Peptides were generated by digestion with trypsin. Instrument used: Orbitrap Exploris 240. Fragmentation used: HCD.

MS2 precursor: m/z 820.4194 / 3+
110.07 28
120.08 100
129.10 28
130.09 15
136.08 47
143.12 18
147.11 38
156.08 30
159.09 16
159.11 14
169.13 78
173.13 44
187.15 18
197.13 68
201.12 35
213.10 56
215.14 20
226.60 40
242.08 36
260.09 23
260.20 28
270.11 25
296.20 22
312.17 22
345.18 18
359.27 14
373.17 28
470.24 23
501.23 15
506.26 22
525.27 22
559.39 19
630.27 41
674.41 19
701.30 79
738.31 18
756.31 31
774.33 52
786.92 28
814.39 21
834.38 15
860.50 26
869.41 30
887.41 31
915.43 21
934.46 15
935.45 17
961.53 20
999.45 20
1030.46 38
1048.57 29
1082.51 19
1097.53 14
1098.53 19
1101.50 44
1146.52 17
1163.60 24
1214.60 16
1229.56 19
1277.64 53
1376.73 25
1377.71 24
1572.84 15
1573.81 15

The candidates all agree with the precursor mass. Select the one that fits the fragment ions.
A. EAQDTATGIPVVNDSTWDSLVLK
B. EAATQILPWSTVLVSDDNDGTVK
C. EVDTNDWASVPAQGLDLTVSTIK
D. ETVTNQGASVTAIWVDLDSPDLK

Option A, EAQDTATGIPVVNDSTWDSLVLK.

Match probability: 99%
Annotated peaks: y1-H2O at 129.10, y1-NH3 at 130.09, y1 at 147.11, Imm-W at 159.09, y2 at 260.20, PVV internal at 296.20, y3 at 359.27, PVVND internal at 525.27, y5 at 559.39, y6 at 674.41, b8-H2O at 756.31, b8 at 774.33, y14 2+ at 786.92, y7 at 860.50, b9-H2O at 869.41, b9 at 887.41, y8 at 961.53, y9 at 1048.57, y10 at 1163.60, y11 at 1277.64, y12 at 1376.73, y14 at 1572.84